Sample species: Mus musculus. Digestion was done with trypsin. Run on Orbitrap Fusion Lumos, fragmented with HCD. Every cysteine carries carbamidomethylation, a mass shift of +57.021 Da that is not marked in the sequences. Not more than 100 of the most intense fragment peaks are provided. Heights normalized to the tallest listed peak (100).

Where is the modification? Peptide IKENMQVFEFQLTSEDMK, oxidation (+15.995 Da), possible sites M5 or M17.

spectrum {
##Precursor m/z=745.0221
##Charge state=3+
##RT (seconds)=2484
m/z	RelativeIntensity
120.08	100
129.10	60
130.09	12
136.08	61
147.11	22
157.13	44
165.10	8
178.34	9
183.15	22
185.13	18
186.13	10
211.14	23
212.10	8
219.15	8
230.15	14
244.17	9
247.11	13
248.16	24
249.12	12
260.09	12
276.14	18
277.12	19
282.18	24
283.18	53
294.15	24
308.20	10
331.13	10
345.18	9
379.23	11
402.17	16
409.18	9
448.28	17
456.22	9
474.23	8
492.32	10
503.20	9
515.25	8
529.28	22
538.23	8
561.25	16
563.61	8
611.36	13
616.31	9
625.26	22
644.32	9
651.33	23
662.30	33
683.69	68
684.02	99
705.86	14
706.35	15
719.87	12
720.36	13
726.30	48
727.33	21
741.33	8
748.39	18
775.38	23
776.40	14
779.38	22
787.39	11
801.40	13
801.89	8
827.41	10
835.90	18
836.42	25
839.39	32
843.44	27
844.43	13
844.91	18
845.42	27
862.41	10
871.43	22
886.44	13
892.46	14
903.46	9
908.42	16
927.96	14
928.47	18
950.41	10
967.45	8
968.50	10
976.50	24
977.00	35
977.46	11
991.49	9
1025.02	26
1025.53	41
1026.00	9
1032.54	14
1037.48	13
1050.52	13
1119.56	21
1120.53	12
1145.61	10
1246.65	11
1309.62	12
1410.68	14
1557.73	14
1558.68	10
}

Position of the modification: M17. Written out: IKENMQVFEFQLTSEDM(ox)K. The modification must be on M17, not on M5, to fit y6 at 726.30, y7 at 839.39 and b7 at 843.44.

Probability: 99%
Marked peaks: 120.08 -> immonium F; 129.10 -> y1-H2O; 130.09 -> y1-NH3; 147.11 -> y1; 230.15 -> y2-CH4SO; 276.14 -> y2-H2O; 277.12 -> y2-NH3; 294.15 -> y2; 345.18 -> y3-CH4SO; 409.18 -> y3; 538.23 -> y4; 561.25 -> y5-CH4SO; 616.31 -> b5; 625.26 -> y5; 662.30 -> y6-CH4SO; 726.30 -> y6; 727.33 -> b6-NH3; 839.39 -> y7; 843.44 -> b7; 950.41 -> y8-NH3; 967.45 -> y8; 1119.56 -> b9